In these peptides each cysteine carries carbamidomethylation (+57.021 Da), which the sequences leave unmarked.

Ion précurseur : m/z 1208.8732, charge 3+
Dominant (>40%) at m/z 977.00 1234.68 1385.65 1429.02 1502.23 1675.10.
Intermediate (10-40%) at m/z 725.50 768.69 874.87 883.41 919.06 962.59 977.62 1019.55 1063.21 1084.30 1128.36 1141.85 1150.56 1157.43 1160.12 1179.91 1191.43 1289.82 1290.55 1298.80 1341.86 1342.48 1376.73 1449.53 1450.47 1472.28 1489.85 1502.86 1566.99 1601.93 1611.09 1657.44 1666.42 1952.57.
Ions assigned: y10 = 1150.56, y13 +PMA = 1449.53, y13 2+ = 725.50, y16 2+ +QTS = 883.41, y17 2+ +A = 919.06, y18 2+ +S = 962.59, y19 2+ +N = 1019.55, y20 2+ +E = 1084.30, y21 2+ +D = 1141.85, y23 2+ +GE = 1234.68, y24 2+ +Q = 1298.80, y25 2+ +S = 1341.86, y26 2+ +S = 1385.65, y27 2+ +S = 1429.02, y28 2+ +F = 1502.23, y29 2+ +E = 1566.99, y30 2+ +S = 1611.09, y31 2+ +E = 1675.10, y32 3+ +Q = 1160.12, b10 = 1157.43, y24-H2O 2+ = 1289.82, y26-H2O 2+ = 1376.73, y30-H2O 2+ = 1601.93, y31-H2O 2+ = 1666.42, y13 iso1 = 1450.47
Ranking:
- FQESEFSSSQGEDENSAQTSPMASVNKIEYAAR (prob. 99%)
PTMs: none; Calculated mass: 3623.5958 Da; Error: +0.5 ppm; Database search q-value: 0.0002; From protein: Family with sequence similarity 169, member A (Fam169a, A0A8I6G2A6); Taxon: Rattus norvegicus; Residues the ladder does not order: G11-E12, Q18-S20, P21-A23, S24-R33

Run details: Biological source: Rattus norvegicus. Conditions of this sample: strain: Brown Norway; material: retina. The digesting enzyme was trypsin. Run on LTQ Orbitrap Velos. Fragment tolerance: 0.5 m/z.